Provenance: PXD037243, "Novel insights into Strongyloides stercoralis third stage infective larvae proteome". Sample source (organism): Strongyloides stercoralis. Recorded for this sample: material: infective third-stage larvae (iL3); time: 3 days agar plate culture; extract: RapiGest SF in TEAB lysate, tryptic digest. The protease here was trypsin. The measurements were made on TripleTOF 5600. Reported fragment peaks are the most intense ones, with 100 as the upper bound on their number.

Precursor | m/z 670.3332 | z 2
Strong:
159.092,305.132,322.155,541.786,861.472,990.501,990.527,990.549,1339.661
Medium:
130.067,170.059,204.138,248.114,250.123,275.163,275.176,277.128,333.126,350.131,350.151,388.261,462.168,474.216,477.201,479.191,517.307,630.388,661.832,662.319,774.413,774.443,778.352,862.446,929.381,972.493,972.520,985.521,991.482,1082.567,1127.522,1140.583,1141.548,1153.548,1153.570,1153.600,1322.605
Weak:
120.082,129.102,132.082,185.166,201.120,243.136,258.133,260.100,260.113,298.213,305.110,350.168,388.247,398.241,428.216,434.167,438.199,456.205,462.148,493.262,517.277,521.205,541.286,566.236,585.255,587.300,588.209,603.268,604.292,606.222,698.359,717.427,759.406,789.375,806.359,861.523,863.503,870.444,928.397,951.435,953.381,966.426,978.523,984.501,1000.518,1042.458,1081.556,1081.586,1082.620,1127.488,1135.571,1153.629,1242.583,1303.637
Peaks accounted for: 204.14 y2, 275.18 y3, 388.26 y4, 517.31 y5, 630.39 y6, 717.43 y7, 774.44 y8, 861.47 y9, 990.50 y10, 1153.57 y11, 350.15 b2, 479.19 b3, 566.24 b4, 129.10 y1-H2O, 972.49 y10-H2O, 1135.57 y11-H2O, 322.16 a2, 661.83 precursor-NH3++, 1339.66 precursor, 159.09 imm(W)
Match: WYESGSLELAGK
Chance of being right: 99%
Alternative assignments: n/a
Mods: none
Chemical formula: C61H90N14O20
Precursor error: +4.7 ppm
Explained intensity: 46%
Backbone bonds with an ion: 10 of 11
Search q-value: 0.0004
Source protein: Transthyretin-like family protein (A0A0K0DVU1)
Protein positions: 123-134